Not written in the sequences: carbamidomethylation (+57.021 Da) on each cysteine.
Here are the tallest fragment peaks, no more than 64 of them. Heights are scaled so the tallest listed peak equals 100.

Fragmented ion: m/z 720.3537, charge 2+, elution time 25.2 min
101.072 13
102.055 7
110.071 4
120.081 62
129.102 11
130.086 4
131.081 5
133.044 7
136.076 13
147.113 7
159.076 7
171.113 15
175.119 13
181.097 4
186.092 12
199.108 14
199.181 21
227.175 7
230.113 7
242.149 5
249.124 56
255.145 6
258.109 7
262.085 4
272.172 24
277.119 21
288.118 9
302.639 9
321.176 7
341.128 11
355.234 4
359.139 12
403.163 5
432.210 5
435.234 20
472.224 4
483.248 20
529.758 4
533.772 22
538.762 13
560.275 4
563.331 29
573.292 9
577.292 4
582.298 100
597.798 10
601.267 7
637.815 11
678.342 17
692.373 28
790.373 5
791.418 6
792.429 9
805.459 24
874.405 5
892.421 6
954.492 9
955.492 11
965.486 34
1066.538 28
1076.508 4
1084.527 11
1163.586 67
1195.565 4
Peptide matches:
1. FEPTCLEKYPR (prob. 99%)
Chemical formula: C65H98N16O19S
Theoretical neutral mass: 1438.6915 Da
Precursor mass error: +0.9 ppm
Matched intensity: 72%
Taxon: Echinococcus multilocularis
Assigned peaks: immonium E 102.055 | immonium F 120.081 | immonium C(cam) 133.044 | immonium Y 136.076 | PT-CO internal 171.113 | y1 175.119 | PT-H2O internal 181.097 | PT internal 199.108 | a2 249.124 | y2-NH3 255.145 | TC internal 262.085 | y2 272.172 | b2 277.119 | PTC-H2O internal 341.128 | PTC internal 359.139 | CLE internal 403.163 | y3 435.234 | PTCL internal 472.224 | y7^2 483.248 | y8^2 533.772 | y4 563.331 | y9-H2O^2 573.292 | y9^2 582.298 | PTCLE internal 601.267 | y10-H2O^2 637.815 | y5 692.373 | y6 805.459 | y7 965.486 | y8 1066.538 | y9 1163.586
Likely interfering peptide: ILQEYITQQSSK (2+, m/z 719.38): y1 147.113 | b2 227.175 | y3 321.176 | b3 355.234 | y5 577.292 | y6 678.342 | y8 954.492

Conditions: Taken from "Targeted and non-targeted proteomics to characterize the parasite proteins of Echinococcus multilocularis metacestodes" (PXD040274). The sample was sourced from Echinococcus multilocularis. Sample conditions: material: metacestode vesicle tissue; method: nanoLC C18, Q Exactive, data-dependent label-free. Peptides were generated by digestion with trypsin. Method used for fragmentation: HCD.